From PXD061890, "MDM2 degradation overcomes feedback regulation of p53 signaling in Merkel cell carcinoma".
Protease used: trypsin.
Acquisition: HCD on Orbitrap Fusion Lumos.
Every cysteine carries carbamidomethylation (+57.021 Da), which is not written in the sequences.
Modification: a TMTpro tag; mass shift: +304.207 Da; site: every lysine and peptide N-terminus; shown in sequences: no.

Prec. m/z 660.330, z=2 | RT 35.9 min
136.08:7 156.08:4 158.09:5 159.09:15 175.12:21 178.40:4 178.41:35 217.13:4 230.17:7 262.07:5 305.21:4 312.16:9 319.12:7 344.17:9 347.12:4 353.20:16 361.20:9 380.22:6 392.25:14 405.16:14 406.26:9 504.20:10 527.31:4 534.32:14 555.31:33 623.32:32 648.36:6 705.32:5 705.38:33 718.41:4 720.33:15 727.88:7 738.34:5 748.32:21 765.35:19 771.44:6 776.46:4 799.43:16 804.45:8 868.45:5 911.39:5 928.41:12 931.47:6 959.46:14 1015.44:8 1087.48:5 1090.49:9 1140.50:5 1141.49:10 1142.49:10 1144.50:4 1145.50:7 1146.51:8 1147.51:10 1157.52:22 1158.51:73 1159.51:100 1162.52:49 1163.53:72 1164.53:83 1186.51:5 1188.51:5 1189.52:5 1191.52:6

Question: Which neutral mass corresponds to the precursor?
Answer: Subtract 1.00728 from the m/z and multiply the result by 2: 1318.645 Da.

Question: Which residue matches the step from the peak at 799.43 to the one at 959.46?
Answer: Taking the difference yields 160.03, in agreement with cysteine (C) with carbamidomethylation, residue mass 160.03.

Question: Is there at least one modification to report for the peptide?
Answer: No.

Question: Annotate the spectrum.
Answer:
136.08	imm Y
158.09	y1-NH3
159.09	imm W
175.12	y1
305.21	intact tag
344.17	y2-NH3
361.20	y2
392.25	b1
405.16	internal-PFC
504.20	y3-NH3
527.31	a2
555.31	b2
748.32	y5-NH3
765.35	y5
771.44	a4
799.43	b4
911.39	y6-NH3
928.41	y6
931.47	a5
959.46	b5

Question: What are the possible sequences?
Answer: SYPFCWR
Conf.: confident